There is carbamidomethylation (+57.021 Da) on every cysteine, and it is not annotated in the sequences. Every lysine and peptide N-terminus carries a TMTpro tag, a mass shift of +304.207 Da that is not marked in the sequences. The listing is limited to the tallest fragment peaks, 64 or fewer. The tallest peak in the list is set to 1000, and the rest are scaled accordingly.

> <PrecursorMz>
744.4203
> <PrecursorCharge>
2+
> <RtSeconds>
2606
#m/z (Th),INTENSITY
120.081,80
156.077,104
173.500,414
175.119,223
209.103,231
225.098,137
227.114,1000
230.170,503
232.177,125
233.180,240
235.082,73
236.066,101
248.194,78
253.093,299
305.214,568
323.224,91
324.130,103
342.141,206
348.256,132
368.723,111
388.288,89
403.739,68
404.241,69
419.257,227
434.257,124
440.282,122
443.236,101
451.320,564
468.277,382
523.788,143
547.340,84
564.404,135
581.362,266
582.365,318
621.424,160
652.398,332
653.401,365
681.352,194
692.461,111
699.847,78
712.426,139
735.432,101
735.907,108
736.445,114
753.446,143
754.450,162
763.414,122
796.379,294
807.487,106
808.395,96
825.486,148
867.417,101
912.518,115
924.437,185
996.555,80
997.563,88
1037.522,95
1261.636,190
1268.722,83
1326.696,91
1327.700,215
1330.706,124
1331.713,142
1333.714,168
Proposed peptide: NFDDQLK (prob. 0.99)
Modified residues: only the fixed ones | Elemental formula: C54[13C]14H108N12[15N]4O20 | Precursor error: -1.1 ppm | Matched intensity: 22% | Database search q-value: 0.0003 | Measured neutral mass: 1486.826 Da
Peak identities: y1 = 451.320 | y2 = 564.404 | y3 = 692.461 | y4 = 807.487 | b1 = 419.257 | b3 = 681.352 | b4 = 796.379 | b5 = 924.437 | b6 = 1037.522 | parent-NH3²⁺ = 735.907 | immonium F = 120.081 | cleaved tag = 305.214

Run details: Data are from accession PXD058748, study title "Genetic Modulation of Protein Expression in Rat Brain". The specimen is from Rattus norvegicus. Experimental condition: material: whole brain. The proteins had been digested by trypsin. Acquired on Orbitrap Fusion with HCD.